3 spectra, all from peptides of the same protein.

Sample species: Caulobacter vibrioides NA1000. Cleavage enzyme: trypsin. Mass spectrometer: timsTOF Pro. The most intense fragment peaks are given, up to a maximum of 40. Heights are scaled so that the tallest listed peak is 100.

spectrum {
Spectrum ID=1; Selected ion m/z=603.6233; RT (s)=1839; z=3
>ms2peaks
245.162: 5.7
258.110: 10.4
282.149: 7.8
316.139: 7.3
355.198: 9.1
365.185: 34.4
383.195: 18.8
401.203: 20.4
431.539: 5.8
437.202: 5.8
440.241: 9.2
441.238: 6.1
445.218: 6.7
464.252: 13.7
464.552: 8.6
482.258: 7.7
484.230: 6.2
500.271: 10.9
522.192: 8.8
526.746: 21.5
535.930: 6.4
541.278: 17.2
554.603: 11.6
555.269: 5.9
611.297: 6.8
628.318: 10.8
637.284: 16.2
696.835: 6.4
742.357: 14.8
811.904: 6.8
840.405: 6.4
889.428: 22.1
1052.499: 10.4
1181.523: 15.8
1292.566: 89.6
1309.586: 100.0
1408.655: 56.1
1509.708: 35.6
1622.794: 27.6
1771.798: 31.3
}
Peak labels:
440.241 y4
541.278 y5
742.357 y7
889.428 y8
445.218 y8^2+
1052.499 y9
526.746 y9^2+
1181.523 y10
1309.586 y11
1408.655 y12
1509.708 y13
1622.794 y14
811.904 y14^2+
840.405 y15^2+
401.203 b4
500.271 b5
628.318 b6
1292.566 y11-NH3
282.149 b3-H2O
383.195 b4-H2O
482.258 b5-H2O
611.297 b6-NH3
258.110 int. QE
Putative peptide: EGLTVQEYFNSTHGAR (99%)

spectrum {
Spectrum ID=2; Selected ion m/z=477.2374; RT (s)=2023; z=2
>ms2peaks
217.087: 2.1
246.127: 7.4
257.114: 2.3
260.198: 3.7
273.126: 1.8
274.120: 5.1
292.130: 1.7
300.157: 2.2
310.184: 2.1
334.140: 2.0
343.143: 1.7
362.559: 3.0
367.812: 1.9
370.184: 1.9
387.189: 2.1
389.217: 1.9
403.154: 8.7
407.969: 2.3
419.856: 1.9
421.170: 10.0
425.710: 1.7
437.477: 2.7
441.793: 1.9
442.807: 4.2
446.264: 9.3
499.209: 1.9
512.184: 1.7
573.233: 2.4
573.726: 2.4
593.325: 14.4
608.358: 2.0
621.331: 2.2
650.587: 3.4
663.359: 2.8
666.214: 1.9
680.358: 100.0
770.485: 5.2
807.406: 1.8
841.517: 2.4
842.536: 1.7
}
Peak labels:
260.198 y2
446.264 y4
593.325 y5
680.358 y6
274.120 b2
343.143 b3-H2O
246.127 a2
292.130 int. SFG
300.157 int. GEI
334.140 int. FGE
421.170 int. SFGE
Putative peptide: SWSFGEIK (98%)

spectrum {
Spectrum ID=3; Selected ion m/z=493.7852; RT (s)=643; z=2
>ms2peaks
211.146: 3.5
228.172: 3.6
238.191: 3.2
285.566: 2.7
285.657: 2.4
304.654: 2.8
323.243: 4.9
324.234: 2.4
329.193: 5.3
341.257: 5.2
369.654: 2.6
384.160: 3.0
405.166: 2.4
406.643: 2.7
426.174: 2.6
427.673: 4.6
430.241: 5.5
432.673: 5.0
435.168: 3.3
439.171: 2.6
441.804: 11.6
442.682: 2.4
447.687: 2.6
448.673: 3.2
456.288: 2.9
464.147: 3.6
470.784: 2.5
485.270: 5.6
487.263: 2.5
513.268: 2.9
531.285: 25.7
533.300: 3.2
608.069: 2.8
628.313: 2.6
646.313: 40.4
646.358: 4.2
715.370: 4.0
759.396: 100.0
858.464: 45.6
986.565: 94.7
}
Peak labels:
329.193 y3
430.241 y4
531.285 y5
646.313 y6
759.396 y7
858.464 y8
228.172 b2
341.257 b3
456.288 b4
513.268 y5-H2O
628.313 y6-H2O
211.146 b2-NH3
323.243 b3-H2O
324.234 b3-NH3
485.270 precursor-NH3^2+
986.565 precursor
Putative peptide: KVIDTTPGR (99%)

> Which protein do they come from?
DNA-directed RNA polymerase subunit beta' (rpoC, Q9AAU1).

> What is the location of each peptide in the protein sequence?
SWSFGEIK (33-40), KVIDTTPGR (566-574), EGLTVQEYFNSTHGAR (761-776).

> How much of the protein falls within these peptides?
2% of the sequence (33 out of 1396 residues).